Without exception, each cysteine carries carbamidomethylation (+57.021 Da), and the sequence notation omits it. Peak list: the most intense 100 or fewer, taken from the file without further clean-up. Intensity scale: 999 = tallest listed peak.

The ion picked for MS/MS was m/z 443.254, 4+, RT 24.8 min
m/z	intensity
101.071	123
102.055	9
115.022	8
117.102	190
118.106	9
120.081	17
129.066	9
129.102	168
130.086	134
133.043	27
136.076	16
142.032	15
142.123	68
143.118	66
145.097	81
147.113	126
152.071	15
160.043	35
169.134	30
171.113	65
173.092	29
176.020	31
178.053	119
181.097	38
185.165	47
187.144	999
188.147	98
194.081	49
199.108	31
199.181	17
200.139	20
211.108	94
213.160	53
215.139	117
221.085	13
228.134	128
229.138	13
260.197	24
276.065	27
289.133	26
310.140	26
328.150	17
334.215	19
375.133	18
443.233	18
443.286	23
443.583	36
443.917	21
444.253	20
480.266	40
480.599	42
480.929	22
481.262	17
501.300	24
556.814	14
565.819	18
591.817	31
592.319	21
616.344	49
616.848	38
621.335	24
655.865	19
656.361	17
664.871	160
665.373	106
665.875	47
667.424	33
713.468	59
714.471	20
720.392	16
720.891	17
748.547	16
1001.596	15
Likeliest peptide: TIVQPTECKPRSLIK (0.99)
Modifications: only the fixed ones | Elemental formula: C77H136N22O23S | Intensity explained: 66% | Backbone bonds with an ion: 9 of 14 | Protein: VWFA domain-containing protein (BOX15_Mlig022224g1, A0A267GJ37) | Position in protein: 1344-1358 | Species: Macrostomum lignano | Residues the ladder does not order: T1-I2, V3-Q4, C8-K9, P10-S12
Fragment annotation: {"147.11": "y1", "260.20": "y2", "187.14": "y3^2", "713.47": "y6", "1001.60": "y8", "501.30": "y8^2", "565.82": "y9^2", "616.34": "y10^2", "664.87": "y11^2", "215.14": "b2", "129.10": "y1-18", "130.09": "y1-17", "556.81": "y9-18^2", "655.87": "y11-18^2", "720.39": "y12-17^2", "171.11": "PT-28 internal", "181.10": "PT-18 internal", "185.17": "IV-28 internal", "199.11": "PT internal", "200.14": "VQ-28 internal", "213.16": "IV internal", "228.13": "VQ internal", "289.13": "CK internal", "310.14": "PTE-18 internal", "328.15": "PTE internal", "101.07": "imm. Q", "102.06": "imm. E", "133.04": "imm. C(cam)", "229.14": "VQ internal 13C", "616.85": "y10^2 13C", "656.36": "y11-18^2 13C", "665.37": "y11^2 13C", "665.88": "y11^2 13C2", "714.47": "y6 13C", "720.89": "y12-17^2 13C"}

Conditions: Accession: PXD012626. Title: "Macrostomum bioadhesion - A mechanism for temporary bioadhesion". Sample: Macrostomum lignano. Sample details: strain: DV1; material: adhesive footprints. The sample was digested using trypsin. The instrument was Q Exactive, and the fragmentation method was HCD.